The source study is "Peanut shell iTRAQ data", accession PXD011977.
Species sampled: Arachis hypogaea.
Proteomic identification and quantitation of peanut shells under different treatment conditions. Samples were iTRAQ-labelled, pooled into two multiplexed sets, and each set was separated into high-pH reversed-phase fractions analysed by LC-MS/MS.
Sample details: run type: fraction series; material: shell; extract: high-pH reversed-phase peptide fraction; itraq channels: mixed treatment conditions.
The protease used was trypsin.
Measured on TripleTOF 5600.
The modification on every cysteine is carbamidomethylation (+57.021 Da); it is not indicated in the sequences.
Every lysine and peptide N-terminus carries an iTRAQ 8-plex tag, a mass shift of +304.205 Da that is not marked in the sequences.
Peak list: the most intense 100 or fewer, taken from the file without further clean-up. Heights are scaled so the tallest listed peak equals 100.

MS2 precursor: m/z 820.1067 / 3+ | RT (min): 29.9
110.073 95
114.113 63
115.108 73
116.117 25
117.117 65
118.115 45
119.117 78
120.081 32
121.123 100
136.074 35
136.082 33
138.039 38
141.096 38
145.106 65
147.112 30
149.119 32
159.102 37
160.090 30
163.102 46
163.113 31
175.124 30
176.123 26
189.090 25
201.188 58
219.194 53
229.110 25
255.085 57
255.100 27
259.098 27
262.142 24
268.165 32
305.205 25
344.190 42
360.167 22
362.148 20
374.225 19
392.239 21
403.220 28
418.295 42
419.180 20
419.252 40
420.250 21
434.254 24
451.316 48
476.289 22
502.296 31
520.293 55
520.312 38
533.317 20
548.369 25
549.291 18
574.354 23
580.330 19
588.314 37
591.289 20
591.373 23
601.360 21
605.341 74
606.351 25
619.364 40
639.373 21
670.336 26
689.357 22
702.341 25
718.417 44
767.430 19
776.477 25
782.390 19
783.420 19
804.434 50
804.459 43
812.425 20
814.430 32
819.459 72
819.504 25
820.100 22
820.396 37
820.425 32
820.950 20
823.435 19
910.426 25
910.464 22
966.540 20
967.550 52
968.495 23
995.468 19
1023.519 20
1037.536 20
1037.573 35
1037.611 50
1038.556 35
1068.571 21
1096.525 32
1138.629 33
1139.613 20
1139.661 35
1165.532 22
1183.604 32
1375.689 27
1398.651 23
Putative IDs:
  NTVGQYESHTAFTLPGLYR (prob. 99%)
Modified residues: only the fixed ones | Formula: C104[13C]7H168N29[15N]O33 | Calculated mass: 2457.2595 Da | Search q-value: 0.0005 | Order not fixed by the main ion series: G4-Q5, Y6-S8, F12-T13, P15-R19
Annotated peaks: 110.073 is imm. H | 119.117 is reporter ion | 605.341 is y_5 | 115.108 is reporter ion | 117.117 is reporter ion | 114.113 is reporter ion | 118.115 is reporter ion | 718.417 is y_6 | 804.459 is b_5 | 419.252 is b_1 | 619.364 is b_3 | 520.312 is b_2 | 588.314 is y_5-NH3 | 1037.573 is y_9 | 136.074 is imm. Y | 1138.629 is y_10 | 268.165 is internal LPG | 1183.604 is b_8 | 814.430 is parent-NH3(3+) | 502.296 is b_2-H2O | 702.341 is b_10-H2O(2+) | 116.117 is reporter ion | 591.373 is a_3 | 820.100 is parent(3+) | 601.360 is b_3-H2O | 966.540 is y_8